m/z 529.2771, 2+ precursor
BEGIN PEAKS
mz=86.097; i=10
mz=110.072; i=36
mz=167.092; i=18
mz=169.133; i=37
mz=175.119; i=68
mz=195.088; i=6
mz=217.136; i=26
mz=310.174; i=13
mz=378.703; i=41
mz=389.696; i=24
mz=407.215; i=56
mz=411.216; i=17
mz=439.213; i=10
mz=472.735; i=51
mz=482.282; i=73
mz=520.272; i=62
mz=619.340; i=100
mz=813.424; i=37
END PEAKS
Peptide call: LMGHHGLHR
Certainty: 0.99
Modifications: none | Elemental formula: C45H72N18O10S | Mass error: -0.3 ppm | Share of listed intensity explained: 91% | Cleavages seen: 6 of 8 | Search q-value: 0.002 | From protein: Large ribosomal subunit assembly factor BipA (typA, Q88CY5) | Species: Pseudomonas putida | Precursor neutral mass: 1056.540 Da
Interpreted peaks: 619.340 -> y5 | 482.282 -> y4 | 175.119 -> y1 | 520.272 -> parent-18^2+ | 407.215 -> y7^2+ | 472.735 -> y8^2+ | 378.703 -> y6^2+ | 813.424 -> y7 | 110.072 -> immonium H | 217.136 -> a2 | 167.092 -> int(GH-28) | 411.216 -> a4 | 310.174 -> y5^2+ | 86.097 -> immonium L/I | 439.213 -> b4 | 195.088 -> int(GH)

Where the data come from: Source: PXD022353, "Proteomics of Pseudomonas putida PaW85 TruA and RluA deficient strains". This sample is of Pseudomonas putida KT2440 origin. Protease for the digest: trypsin. Measured on LTQ Orbitrap XL.